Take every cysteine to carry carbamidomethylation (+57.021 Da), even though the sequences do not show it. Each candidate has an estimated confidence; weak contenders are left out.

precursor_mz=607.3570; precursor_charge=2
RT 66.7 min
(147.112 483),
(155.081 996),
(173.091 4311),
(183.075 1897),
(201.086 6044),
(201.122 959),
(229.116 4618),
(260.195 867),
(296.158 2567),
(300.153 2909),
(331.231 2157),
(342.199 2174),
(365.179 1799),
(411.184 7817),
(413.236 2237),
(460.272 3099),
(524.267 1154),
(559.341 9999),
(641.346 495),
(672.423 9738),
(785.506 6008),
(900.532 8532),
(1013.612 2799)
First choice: EALDLIVEAIK, probability 0.99
Elemental formula: C55H96N12O18 | Bonds covered: 9 of 10 | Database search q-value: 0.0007 | Order taken from the database: E1-A2
Interpreted peaks:
y1 147.112
a2 173.091
b2-H2O 183.075
b2 201.086
int(LD-CO) 201.122
int(LD) 229.116
y2 260.195
b3-H2O 296.158
int(ALD) 300.153
y3 331.231
int(LDL) 342.199
b4-H2O 411.184
int(ALDL) 413.236
y4 460.272
b5-H2O 524.267
y5 559.341
y6 672.423
y7 785.506
y8 900.532
y9 1013.612

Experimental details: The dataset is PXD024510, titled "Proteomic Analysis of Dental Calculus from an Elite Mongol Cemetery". Dental calculus demineralised and proteins extracted by SP3 modified for calculus, trypsin digestion; nanoLC on C18 HSS T3 column, Q Exactive or Q Exactive HF, data-dependent top-12 HCD. Peptides were generated by digestion with trypsin.